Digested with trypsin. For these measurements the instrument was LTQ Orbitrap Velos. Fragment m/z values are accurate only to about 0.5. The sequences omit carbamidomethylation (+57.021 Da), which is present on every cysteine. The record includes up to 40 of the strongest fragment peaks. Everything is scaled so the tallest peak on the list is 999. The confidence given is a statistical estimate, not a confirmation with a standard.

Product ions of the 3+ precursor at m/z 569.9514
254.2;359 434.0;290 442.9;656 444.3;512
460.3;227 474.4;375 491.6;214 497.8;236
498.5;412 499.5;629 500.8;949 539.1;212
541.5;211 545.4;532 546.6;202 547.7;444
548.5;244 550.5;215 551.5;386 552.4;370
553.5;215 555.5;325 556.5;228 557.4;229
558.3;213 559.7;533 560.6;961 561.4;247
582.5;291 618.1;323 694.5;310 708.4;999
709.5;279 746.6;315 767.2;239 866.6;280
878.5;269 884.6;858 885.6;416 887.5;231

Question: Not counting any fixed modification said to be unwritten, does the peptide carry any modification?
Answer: No, nothing to report.

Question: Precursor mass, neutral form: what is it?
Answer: Computed: 1706.832 Da. Method: (m/z − 1.00728) × 3.

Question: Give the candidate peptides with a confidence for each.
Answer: {"CRGDDLLGIYADAIR": "99%"}

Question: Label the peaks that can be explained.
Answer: 708.4 [y6] | 500.8 [b9++] | 545.4 [y5] | 444.3 [b8++] | 474.4 [y4] | 618.1 [b11++] | 582.5 [b10++] | 709.5 [y6 isotope] | 878.5 [y8] | 887.5 [b8]

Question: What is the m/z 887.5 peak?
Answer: The signal at m/z 887.5 is annotated b8: the first 8 residues (CRGDDLLG), charge 1+.

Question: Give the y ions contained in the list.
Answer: y4, y5, y6 and y8.

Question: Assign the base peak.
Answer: What appears at m/z 708.4 is y6, namely the last 6 residues (YADAIR), charge 1+.

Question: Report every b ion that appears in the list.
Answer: b8, b9, b10 and b11.